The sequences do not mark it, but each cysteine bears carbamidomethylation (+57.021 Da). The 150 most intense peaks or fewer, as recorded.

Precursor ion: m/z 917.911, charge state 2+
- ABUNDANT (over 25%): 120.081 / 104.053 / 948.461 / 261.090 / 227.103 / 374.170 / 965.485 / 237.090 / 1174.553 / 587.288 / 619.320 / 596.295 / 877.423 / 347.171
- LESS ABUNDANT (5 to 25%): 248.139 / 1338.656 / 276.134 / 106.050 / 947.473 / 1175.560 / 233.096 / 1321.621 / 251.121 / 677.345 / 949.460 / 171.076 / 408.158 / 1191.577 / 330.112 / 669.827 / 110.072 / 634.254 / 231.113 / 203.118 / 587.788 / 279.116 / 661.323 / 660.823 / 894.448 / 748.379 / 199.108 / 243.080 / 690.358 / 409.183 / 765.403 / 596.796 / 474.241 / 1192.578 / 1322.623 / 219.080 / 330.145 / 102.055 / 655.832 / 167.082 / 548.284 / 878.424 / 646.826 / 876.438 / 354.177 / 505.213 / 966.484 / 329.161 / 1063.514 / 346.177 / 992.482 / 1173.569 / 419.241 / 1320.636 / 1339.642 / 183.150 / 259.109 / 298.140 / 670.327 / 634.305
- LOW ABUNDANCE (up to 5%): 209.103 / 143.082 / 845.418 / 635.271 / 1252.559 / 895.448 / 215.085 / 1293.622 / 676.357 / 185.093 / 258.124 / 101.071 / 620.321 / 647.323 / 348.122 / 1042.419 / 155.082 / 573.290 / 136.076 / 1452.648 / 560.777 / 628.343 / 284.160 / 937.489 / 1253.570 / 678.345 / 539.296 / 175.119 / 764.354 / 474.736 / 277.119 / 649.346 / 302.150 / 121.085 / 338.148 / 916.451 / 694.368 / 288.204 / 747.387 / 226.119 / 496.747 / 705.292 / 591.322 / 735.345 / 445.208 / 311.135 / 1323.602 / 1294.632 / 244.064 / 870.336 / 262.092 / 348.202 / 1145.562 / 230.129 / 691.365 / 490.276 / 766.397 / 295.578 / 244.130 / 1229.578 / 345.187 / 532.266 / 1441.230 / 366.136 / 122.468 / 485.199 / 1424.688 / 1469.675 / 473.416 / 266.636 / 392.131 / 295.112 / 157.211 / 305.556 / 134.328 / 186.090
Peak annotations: y1 +S 106.05 | y2 +M 237.09 | y3 +E 366.14 | y7 870.34 | b2 +QF 276.13 | b3 +A 347.17 | b6 +PIH 694.37 | b7 +A 765.40 | b8 +E 894.45 | b9 +A 965.49 | b11 +PE 1191.58 | b11^2 596.30 | b12 +F 1338.66 | b12^2 669.83 | b13^2 +M 735.35 | y2-H2O 219.08 | y3-H2O 348.12 | b2-H2O 258.12 | b2-NH3 259.11 | b3-H2O 329.16 | b3-NH3 330.15 | b5-H2O 539.30 | b6-H2O 676.36 | b6-NH3 677.35 | b7-H2O 747.39 | b7-NH3 748.38 | b8-H2O 876.44 | b8-NH3 877.42 | b9-H2O 947.47 | b9-NH3 948.46 | b9-H2O^2 474.24 | b9-NH3^2 474.74 | b11-H2O 1173.57 | b11-NH3 1174.55 | b11-H2O^2 587.29 | b12-H2O 1320.64 | b12-NH3 1321.62 | b12-H2O^2 660.82 | a1 101.07 | a2 248.14 | a9 937.49 | internal PE-CO 199.11 | internal HA 209.10 | internal PE 227.10 | internal ME-CO 233.10 | internal ME-H2O 243.08 | internal FM-CO 251.12 | internal ME 261.09 | internal EF 277.12 | internal FM 279.12 | internal EAP 298.14 | internal HAE 338.15 | internal PIH 348.20 | internal PEF 374.17 | internal MEM 392.13 | internal EFM 408.16 | internal HAEA 409.18 | internal APIH 419.24 | internal APEF 445.21 | internal PEFM 505.21 | internal PIHAE 548.28 | internal PIHAEA 619.32 | internal PEFME 634.25 | imm(E) 102.06 | imm(M) 104.05 | imm(H) 110.07 | imm(F) 120.08 | imm(F)+i 121.09 | internal ME+i 262.09 | b11-H2O^2+i 587.79 | b11^2+i 596.80 | internal PIHAEA+i 620.32 | b12-H2O^2+i 661.32 | b12^2+i 670.33 | b6-NH3+i 678.35 | b8-NH3+i 878.42 | b8+i 895.45 | b9-NH3+i 949.46 | b9+i 966.48 | b11-NH3+i 1175.56 | b11+i 1192.58 | b12-NH3+i 1322.62
Leading candidate: QFAPIHAEAPEFMEMS (0.99)
PTMs: none
Elemental formula: C82H119N19O25S2
Explained intensity: 81%
Backbone bonds with an ion: 11 of 15
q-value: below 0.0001
From protein: ATP synthase F(1) complex subunit beta, mitochondrial (ATP5F1B, P06576)
Residues: 162-177
Organism: Homo sapiens
Peptide ends: one end was not made by the enzyme

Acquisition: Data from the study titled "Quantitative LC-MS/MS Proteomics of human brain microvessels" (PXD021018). The sample was taken from Homo sapiens. Label-free quantitative proteomics of microvessels isolated from human brain samples to measure drug-metabolizing enzymes, transporters and other proteins for use in physiologically based pharmacokinetic models. The samples are individual donor brains. Proteins were subjected to digestion with trypsin. Tandem mass spectra were obtained on Q Exactive HF by means of HCD fragmentation.